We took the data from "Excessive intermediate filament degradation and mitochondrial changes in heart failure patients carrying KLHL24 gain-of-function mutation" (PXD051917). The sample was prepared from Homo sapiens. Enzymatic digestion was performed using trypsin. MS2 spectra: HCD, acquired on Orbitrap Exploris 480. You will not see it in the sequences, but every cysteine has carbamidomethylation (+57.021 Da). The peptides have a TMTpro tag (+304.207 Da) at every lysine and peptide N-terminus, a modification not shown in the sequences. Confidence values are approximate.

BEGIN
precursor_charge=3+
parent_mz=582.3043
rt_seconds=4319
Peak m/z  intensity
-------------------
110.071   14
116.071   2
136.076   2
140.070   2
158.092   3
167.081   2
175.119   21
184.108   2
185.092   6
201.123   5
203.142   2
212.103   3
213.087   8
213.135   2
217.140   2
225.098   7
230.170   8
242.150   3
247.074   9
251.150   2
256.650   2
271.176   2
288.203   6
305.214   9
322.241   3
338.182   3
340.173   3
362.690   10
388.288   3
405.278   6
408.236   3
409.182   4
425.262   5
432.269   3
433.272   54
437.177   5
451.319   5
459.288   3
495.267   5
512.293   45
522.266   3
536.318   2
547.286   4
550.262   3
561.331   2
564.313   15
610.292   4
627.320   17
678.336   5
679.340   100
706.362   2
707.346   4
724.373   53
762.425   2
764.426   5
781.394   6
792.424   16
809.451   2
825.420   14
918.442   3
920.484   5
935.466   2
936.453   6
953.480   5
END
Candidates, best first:
  QMDLQTPDSHLR, 99%
Mods: only the fixed ones
Chemical formula: C67[13C]7H122N20[15N]2O24S
Precursor mass error: +0.7 ppm
Matched intensity: 86%
Bonds covered: 11 of 11
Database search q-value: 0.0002
From protein: Pleckstrin homology domain-containing family O member 1 (PLEKHO1, Q53GL0)
Protein positions: 385-396
Protein's organism: Homo sapiens
Measured neutral mass: 1743.891 Da
Order not shown by the fragments: none
Peak labels: 175.119 [y1]; 288.203 [y2]; 425.262 [y3]; 213.135 [y3²⁺]; 512.293 [y4]; 256.650 [y4²⁺]; 627.320 [y5]; 724.373 [y6]; 362.690 [y6²⁺]; 825.420 [y7]; 953.480 [y8]; 433.272 [b1]; 564.313 [b2]; 679.340 [b3]; 792.424 [b4]; 920.484 [b5]; 158.092 [y1-NH3]; 271.176 [y2-NH3]; 408.236 [y3-NH3]; 495.267 [y4-NH3]; 610.292 [y5-NH3]; 706.362 [y6-H2O]; 707.346 [y6-NH3]; 935.466 [y8-H2O]; 936.453 [y8-NH3]; 547.286 [b2-NH3]; 405.278 [a1]; 536.318 [a2]; 764.426 [a4]; 185.092 [int PD-CO]; 213.087 [int PD]; 225.098 [int SH]; 242.150 [int LQ]; 247.074 [int MD]; 251.150 [int HL]; 338.182 [int SHL]; 437.177 [int PDSH]; 550.262 [int PDSHL]; 110.071 [immonium H]; 305.214 [intact tag]